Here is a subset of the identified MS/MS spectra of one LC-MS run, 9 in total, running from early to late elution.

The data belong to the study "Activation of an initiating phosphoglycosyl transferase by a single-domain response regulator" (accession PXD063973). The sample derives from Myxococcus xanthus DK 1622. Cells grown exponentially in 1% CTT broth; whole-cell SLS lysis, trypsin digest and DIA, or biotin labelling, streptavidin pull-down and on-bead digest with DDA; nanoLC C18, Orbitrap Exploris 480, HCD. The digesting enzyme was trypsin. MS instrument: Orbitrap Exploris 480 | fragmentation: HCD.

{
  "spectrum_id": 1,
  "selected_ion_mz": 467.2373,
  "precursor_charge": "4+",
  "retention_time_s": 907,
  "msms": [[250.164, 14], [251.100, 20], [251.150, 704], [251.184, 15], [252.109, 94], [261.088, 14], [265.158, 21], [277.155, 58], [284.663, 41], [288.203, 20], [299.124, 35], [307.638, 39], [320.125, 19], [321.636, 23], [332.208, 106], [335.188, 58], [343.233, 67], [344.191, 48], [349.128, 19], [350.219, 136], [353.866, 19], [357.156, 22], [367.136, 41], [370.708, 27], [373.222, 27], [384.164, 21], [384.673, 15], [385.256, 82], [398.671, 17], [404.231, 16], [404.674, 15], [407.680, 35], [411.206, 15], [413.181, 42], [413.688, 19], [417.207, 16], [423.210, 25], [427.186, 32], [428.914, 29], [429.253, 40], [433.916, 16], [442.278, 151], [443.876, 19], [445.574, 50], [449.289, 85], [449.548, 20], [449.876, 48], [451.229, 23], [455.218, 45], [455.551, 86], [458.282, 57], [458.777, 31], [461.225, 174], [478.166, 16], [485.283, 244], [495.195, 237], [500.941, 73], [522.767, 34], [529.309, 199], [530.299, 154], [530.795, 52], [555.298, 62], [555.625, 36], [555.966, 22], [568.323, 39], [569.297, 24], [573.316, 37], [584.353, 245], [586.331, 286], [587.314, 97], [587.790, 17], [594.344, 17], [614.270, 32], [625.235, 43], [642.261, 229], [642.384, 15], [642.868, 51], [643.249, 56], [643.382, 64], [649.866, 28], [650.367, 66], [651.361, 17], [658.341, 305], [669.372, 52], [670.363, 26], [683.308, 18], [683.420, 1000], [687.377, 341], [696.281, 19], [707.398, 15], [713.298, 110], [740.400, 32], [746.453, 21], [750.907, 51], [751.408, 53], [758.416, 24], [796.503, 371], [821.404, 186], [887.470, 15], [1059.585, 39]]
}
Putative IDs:
- DSYSEPKPFKPNEVTK - 90%
Calculated monoisotopic mass: 1864.9207 Da; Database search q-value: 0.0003; Measured neutral mass: 1864.920 Da
Peak annotations: 687.377: y6, 344.191: y6 2+, 1059.585: y9, 530.299: y9 2+, 353.866: y9 3+, 594.344: y10 2+, 642.868: y11 2+, 428.914: y11 3+, 707.398: y12 2+, 750.907: y13 2+, 500.941: y13 3+, 555.298: y14 3+, 335.188: y6-H2O 2+, 429.253: y11 3+ 13C, 751.408: y13 2+ 13C
Apparently also in the isolation window: NHDQFATGSGPLR/3 at m/z 467.23, with 252.109: b2, 288.203: y2, 367.136: b3, 385.256: y3, 442.278: y4, 495.195: b4, 529.309: y5, 586.331: y6, 642.261: b5, 713.298: b6, 758.416: y8

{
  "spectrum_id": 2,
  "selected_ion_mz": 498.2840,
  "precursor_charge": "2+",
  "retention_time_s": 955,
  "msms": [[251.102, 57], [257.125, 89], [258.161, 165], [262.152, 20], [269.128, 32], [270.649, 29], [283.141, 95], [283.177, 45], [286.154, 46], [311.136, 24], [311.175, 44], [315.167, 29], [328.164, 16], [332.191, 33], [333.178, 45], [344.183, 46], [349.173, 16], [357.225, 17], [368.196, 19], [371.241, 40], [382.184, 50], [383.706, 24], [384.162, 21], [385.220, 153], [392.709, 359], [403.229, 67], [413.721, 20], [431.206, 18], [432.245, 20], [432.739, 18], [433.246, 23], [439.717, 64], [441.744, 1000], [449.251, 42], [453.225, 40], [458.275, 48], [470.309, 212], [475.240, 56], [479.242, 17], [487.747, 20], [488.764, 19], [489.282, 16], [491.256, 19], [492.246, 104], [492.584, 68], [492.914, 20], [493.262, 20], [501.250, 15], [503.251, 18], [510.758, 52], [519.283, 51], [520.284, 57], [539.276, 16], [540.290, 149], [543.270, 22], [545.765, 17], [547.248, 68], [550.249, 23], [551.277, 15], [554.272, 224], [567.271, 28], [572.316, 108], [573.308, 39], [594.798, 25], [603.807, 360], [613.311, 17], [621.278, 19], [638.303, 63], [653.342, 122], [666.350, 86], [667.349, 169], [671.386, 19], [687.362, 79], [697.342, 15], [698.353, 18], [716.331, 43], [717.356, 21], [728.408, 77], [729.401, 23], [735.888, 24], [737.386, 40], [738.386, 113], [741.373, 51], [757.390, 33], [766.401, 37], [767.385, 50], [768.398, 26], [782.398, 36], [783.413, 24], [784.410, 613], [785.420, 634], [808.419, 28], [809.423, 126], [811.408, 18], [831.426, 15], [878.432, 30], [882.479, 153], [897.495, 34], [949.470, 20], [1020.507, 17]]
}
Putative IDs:
- IPGGVNSPVR - 99%
Calculated monoisotopic mass: 994.5560 Da; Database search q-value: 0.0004; Measured neutral mass: 994.553 Da
Peak annotations: 371.241: y3, 458.275: y4, 572.316: y5, 671.386: y6, 728.408: y7, 785.420: y8, 882.479: y9, 441.744: y9 2+, 768.398: y8-NH3, 432.739: y9-H2O 2+, 520.284: b6-H2O, 489.282: parent-H2O 2+, 328.164: internal-GGVN

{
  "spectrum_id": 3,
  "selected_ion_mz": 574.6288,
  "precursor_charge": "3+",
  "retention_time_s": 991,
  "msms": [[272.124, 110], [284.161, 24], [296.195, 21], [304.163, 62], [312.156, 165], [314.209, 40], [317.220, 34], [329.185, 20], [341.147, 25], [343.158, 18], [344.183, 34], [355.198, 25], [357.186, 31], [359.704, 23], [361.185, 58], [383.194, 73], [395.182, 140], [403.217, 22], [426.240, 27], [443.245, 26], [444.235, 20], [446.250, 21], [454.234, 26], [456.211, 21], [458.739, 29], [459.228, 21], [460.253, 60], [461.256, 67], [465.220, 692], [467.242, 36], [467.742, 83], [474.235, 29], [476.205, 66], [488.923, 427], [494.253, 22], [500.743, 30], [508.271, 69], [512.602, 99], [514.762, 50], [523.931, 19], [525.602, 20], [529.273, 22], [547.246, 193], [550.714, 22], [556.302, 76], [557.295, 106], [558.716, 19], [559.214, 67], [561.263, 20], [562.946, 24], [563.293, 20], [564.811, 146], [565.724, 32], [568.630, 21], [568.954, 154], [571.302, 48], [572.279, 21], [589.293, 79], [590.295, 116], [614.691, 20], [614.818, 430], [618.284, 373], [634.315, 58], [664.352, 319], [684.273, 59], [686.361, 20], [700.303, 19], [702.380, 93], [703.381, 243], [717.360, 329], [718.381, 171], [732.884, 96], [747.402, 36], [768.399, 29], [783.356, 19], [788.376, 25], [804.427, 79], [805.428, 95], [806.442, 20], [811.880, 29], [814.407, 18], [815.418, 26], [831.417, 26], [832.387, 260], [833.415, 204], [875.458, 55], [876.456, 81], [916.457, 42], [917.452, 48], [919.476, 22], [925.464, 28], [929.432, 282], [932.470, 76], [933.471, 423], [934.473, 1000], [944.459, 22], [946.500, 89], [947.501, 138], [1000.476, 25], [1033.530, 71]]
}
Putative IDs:
- WAHVSISPASRPEER - 90%
Calculated monoisotopic mass: 1720.8645 Da; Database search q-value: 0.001; Measured neutral mass: 1720.865 Da
Peak annotations: 304.163: y2, 686.361: y5, 514.762: y9 2+, 571.302: y10 2+, 614.818: y11 2+, 664.352: y12 2+, 732.884: y13 2+, 488.923: y13 3+, 768.399: y14 2+, 512.602: y14 3+, 395.182: b3, 494.253: b4, 568.630: parent-H2O 3+, 568.954: parent-NH3 3+
Apparently also in the isolation window: AEAASPATGFPK/2 at m/z 573.79, with 272.124: b3, 804.427: y8, 875.458: y9, 946.500: y10, 1000.476: b11

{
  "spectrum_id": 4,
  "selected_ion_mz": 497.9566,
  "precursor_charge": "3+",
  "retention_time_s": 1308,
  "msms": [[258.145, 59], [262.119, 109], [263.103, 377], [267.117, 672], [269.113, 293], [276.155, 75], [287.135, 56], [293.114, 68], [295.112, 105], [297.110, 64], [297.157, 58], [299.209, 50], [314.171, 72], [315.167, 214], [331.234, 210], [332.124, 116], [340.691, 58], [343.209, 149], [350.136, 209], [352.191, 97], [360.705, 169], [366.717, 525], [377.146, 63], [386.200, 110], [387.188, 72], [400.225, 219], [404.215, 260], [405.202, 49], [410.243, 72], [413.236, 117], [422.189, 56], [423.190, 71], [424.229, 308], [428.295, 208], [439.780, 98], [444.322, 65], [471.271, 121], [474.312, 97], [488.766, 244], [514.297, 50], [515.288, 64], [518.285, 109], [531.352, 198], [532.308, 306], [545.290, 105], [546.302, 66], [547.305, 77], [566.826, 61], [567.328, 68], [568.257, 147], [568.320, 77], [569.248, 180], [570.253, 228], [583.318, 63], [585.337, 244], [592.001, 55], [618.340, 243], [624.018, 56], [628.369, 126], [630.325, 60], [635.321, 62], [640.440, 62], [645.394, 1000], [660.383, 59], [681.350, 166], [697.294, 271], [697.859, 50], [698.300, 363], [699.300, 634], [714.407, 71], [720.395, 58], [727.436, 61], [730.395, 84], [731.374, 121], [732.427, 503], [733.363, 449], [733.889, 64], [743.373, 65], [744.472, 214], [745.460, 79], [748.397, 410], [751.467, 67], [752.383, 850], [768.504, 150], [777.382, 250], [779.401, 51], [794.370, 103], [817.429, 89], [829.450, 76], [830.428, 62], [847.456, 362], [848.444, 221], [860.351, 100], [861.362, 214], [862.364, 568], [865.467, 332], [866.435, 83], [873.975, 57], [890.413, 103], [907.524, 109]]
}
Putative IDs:
- GKITGQYVNSILAK - 99%
Calculated monoisotopic mass: 1490.8457 Da; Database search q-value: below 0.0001; Measured neutral mass: 1490.848 Da
Peak annotations: 331.234: y3, 444.322: y4, 531.352: y5, 645.394: y6, 744.472: y7, 907.524: y8, 518.285: y9 2+, 299.209: b3, 585.337: b6, 748.397: b7, 847.456: b8, 424.229: b8 2+, 628.369: y6-NH3, 727.436: y7-NH3, 567.328: b6-H2O, 568.320: b6-NH3, 730.395: b7-H2O, 731.374: b7-NH3, 829.450: b8-H2O, 830.428: b8-NH3, 287.135: internal-TGQ, 297.157: internal-NSI-H2O, 315.167: internal-NSI

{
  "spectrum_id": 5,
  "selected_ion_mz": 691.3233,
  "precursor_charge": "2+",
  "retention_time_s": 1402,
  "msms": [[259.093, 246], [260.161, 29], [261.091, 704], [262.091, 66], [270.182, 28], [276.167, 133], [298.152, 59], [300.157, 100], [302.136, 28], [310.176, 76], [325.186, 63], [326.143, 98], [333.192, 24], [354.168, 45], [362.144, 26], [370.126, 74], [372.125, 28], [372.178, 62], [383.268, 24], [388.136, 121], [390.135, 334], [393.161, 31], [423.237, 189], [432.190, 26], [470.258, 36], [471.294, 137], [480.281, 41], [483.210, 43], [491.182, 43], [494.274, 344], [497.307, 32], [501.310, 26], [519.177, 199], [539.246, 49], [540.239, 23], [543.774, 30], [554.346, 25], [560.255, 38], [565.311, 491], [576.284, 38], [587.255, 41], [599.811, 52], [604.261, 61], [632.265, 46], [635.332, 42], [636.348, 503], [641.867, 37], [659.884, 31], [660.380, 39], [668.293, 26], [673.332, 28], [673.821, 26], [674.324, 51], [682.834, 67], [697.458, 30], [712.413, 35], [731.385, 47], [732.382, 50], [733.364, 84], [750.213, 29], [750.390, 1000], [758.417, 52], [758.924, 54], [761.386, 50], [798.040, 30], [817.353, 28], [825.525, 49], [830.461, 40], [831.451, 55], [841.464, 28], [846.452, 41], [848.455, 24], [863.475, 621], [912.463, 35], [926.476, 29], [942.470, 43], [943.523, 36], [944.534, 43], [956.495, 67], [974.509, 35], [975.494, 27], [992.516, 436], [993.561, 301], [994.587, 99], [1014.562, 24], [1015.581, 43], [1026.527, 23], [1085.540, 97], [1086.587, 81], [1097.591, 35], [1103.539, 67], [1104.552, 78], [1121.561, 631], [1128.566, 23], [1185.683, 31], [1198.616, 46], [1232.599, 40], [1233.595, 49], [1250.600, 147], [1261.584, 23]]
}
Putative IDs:
- MEEELNAAAFTR - 99%
Calculated monoisotopic mass: 1380.6344 Da; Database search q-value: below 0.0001; Measured neutral mass: 1380.632 Da
Peak annotations: 276.167: y2, 423.237: y3, 494.274: y4, 565.311: y5, 636.348: y6, 750.390: y7, 863.475: y8, 992.516: y9, 1121.561: y10, 1250.600: y11, 261.091: b2, 390.135: b3, 519.177: b4, 632.265: b5, 732.382: y7-H2O, 733.364: y7-NH3, 846.452: y8-NH3, 974.509: y9-H2O, 975.494: y9-NH3, 1232.599: y11-H2O, 372.125: b3-H2O, 491.182: a4, 259.093: internal-EE, 354.168: internal-EEL-H2O, 370.126: internal-EEE-H2O, 372.178: internal-EEL, 388.136: internal-EEE, 1233.595: y11-H2O 13C

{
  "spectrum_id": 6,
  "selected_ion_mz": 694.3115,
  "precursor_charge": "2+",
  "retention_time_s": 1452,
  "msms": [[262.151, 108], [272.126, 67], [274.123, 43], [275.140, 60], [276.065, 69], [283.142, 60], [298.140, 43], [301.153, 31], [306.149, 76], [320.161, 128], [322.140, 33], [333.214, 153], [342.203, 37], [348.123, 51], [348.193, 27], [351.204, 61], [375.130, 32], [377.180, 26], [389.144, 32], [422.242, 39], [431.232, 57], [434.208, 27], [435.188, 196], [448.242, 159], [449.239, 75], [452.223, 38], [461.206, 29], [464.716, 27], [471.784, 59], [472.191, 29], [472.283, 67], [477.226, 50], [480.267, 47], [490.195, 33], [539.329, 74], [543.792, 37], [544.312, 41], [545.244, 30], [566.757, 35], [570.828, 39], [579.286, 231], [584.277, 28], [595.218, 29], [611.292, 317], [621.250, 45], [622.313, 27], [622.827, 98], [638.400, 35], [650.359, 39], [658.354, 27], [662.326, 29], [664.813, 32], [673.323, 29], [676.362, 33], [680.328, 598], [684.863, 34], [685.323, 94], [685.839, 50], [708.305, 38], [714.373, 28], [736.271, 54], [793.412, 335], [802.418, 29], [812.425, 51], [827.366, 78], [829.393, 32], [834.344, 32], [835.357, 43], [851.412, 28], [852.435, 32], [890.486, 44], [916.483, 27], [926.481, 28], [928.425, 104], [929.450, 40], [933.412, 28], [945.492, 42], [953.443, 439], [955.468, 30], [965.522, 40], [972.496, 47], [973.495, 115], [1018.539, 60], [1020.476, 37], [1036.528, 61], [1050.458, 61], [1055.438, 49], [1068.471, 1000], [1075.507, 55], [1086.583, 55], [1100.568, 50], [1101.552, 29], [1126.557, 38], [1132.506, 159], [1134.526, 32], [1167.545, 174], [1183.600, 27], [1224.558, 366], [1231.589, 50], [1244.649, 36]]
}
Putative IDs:
- YGVDC(cam)LTMDVSK - 90%
Calculated monoisotopic mass: 1386.6159 Da; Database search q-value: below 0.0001; Measured neutral mass: 1386.608 Da
Peak annotations: 333.214: y3, 448.242: y4, 579.286: y5, 680.328: y6, 793.412: y7, 953.443: y8, 477.226: y8 2+, 1068.471: y9, 1167.545: y10, 584.277: y10 2+, 1224.558: y11, 320.161: b3, 435.188: b4, 595.218: b5, 708.305: b6, 662.326: y6-H2O, 1050.458: y9-H2O, 272.126: internal-GVD, 274.123: internal-C(cam)L, 276.065: internal-DC(cam), 348.123: internal-TMD, 461.206: internal-LTMD, 490.195: internal-DC(cam)LT

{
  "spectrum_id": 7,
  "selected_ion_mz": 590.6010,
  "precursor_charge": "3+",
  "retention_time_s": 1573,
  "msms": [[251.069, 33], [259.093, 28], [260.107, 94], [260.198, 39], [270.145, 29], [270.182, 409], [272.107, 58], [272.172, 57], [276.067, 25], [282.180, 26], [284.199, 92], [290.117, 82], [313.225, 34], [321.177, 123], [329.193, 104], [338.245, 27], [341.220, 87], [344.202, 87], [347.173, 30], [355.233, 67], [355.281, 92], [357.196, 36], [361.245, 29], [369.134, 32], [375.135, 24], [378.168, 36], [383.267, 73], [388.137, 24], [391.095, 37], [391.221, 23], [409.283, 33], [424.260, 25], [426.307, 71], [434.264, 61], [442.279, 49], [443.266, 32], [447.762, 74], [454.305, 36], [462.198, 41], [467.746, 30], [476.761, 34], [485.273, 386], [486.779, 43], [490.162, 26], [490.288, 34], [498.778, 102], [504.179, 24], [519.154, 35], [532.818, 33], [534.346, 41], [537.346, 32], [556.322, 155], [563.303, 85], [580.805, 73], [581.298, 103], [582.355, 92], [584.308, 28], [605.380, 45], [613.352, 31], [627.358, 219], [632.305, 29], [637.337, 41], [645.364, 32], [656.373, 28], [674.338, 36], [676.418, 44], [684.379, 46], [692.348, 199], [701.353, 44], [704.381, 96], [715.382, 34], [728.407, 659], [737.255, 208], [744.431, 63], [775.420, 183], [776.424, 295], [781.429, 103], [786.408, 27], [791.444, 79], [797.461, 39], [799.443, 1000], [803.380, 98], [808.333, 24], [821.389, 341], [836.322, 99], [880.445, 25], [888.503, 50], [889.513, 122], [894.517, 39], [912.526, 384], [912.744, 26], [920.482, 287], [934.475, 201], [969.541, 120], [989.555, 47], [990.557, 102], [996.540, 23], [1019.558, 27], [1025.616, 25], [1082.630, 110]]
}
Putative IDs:
- FAQDC(cam)DVLEEELSSK - 99%
Calculated monoisotopic mass: 1768.7825 Da; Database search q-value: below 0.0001; Measured neutral mass: 1768.781 Da
Peak annotations: 321.177: y3, 434.264: y4, 563.303: y5, 692.348: y6, 821.389: y7, 934.475: y8, 467.746: y8 2+, 347.173: b3, 462.198: b4, 737.255: b6, 836.322: b7, 674.338: y6-H2O, 803.380: y7-H2O, 808.333: a7
Apparently also in the isolation window: GMTLADVETLK/2 at m/z 589.31, with 260.198: y2, 290.117: b3, 361.245: y3, 490.288: y4, 704.381: y6, 775.420: y7, 888.503: y8, 989.555: y9

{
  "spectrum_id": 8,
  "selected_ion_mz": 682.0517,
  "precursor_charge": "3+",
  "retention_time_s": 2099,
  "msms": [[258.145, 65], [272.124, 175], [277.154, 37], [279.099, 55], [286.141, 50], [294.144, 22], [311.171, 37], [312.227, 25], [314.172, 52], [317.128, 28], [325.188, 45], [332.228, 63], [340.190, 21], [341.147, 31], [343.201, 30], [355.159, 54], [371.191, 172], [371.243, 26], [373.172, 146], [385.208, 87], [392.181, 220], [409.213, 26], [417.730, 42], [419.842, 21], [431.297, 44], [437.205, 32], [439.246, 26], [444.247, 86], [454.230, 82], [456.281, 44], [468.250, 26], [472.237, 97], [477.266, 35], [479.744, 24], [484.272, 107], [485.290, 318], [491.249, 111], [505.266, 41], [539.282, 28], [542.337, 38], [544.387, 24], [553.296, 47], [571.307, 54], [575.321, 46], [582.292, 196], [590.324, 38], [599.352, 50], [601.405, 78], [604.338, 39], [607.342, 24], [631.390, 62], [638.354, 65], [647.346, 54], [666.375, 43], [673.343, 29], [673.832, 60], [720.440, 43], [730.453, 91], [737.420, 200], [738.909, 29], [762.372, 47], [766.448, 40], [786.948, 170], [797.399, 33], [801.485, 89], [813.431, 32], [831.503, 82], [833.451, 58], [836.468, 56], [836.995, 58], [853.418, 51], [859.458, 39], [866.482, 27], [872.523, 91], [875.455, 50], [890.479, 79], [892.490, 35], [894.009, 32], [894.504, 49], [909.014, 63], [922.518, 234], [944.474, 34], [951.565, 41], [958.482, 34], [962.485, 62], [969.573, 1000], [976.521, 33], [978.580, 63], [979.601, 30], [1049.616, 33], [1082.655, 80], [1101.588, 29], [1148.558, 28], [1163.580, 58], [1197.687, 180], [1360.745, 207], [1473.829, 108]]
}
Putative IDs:
- SLGDVVLYDIPAAEGLVKGK - 99%
Calculated monoisotopic mass: 2043.1252 Da; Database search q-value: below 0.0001; Measured neutral mass: 2043.133 Da
Peak annotations: 332.228: y3, 431.297: y4, 544.387: y5, 601.405: y6, 730.453: y7, 801.485: y8, 872.523: y9, 969.573: y10, 485.290: y10 2+, 1082.655: y11, 1197.687: y12, 599.352: y12 2+, 1360.745: y13, 1473.829: y14, 737.420: y14 2+, 786.948: y15 2+, 894.009: y17 2+, 922.518: y18 2+, 258.145: b3, 373.172: b4, 472.237: b5, 571.307: b6, 962.485: b9, 951.565: y10-H2O, 355.159: b4-H2O, 454.230: b5-H2O, 553.296: b6-H2O, 666.375: b7-H2O, 944.474: b9-H2O, 444.247: a5, 272.124: internal-GDV, 277.154: internal-LY, 279.099: internal-YD, 286.141: internal-LGD, 312.227: internal-VVL, 314.172: internal-DVV, 371.191: internal-GDVV, 385.208: internal-LGDV, 392.181: internal-LYD, 491.249: internal-VLYD, 505.266: internal-LYDI, 539.282: internal-PAAEGL, 894.504: y17 2+ 13C

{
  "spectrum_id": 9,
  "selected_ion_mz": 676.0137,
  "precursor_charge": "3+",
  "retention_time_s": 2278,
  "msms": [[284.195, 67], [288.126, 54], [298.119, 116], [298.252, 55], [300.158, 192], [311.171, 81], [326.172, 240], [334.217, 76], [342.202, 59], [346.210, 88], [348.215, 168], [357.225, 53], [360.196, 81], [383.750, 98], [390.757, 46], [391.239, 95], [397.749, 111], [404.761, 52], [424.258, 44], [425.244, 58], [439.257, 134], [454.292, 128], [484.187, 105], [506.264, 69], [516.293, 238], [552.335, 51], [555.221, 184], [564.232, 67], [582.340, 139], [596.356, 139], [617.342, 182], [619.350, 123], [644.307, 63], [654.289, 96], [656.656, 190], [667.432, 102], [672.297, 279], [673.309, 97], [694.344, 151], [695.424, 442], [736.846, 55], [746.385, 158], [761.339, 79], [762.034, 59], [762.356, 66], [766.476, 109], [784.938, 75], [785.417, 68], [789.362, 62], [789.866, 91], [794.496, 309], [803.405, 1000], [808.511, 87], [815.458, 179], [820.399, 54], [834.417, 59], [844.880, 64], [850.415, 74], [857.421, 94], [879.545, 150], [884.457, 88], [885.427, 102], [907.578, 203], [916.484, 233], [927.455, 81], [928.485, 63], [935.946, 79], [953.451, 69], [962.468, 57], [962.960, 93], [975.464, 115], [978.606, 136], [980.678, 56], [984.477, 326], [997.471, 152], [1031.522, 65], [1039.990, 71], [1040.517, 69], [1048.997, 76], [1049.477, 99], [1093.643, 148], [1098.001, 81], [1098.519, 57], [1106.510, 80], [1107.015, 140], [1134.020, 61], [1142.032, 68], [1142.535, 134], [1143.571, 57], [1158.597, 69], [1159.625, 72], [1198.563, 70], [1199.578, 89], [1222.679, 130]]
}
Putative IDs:
- EWEGAVPVELIGETPFPR - 90%
Calculated monoisotopic mass: 2025.0207 Da; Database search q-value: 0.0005; Measured neutral mass: 2025.019 Da
Peak annotations: 516.293: y4, 617.342: y5, 746.385: y6, 803.405: y7, 916.484: y8, 1158.597: y10, 672.297: b6, 997.471: b9, 298.119: b2-H2O, 484.187: b4-H2O, 555.221: b5-H2O, 654.289: b6-H2O, 850.415: b8-H2O, 644.307: a6, 284.195: internal-LIG, 300.158: internal-IGE, 326.172: internal-PVE, 342.202: internal-VEL, 439.257: internal-PVEL, 552.335: internal-PVELI